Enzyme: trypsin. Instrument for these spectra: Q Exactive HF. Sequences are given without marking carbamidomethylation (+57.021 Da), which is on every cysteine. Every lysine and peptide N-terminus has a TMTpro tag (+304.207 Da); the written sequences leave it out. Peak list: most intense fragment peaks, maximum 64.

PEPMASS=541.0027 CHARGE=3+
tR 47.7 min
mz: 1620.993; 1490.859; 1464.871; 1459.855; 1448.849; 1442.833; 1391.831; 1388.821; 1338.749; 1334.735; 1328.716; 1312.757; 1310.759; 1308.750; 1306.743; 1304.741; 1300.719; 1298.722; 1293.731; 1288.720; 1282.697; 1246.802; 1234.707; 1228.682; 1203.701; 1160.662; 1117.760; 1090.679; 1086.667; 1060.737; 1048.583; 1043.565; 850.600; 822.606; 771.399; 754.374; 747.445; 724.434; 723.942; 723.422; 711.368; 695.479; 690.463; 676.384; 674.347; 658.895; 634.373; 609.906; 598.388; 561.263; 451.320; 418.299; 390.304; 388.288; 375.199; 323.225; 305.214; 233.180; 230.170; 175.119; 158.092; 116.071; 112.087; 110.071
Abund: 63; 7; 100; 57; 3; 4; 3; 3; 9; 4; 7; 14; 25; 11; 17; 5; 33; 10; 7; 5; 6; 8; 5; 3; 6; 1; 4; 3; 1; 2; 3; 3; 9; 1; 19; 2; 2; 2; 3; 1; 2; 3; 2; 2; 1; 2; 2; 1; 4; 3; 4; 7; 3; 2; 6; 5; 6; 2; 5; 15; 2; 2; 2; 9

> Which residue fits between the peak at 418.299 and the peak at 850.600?
The distance between the peaks is 432.301, which fits the residue mass of lysine (K) with a TMTpro tag, 432.302.

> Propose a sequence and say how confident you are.
LKPLGEAER [0.99]

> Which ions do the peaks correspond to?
[(112.09, "immonium R-NH3"), (158.09, "y1-NH3"), (175.12, "y1"), (305.21, "cleaved tag"), (375.20, "y3"), (390.30, "a1"), (418.30, "b1"), (561.26, "y5"), (674.35, "y6"), (723.94, "b8²⁺"), (754.37, "y7-NH3"), (771.40, "y7"), (822.61, "a2"), (850.60, "b2"), (1060.74, "b4"), (1117.76, "b5"), (1203.70, "y8"), (1246.80, "b6"), (1620.99, "prec")]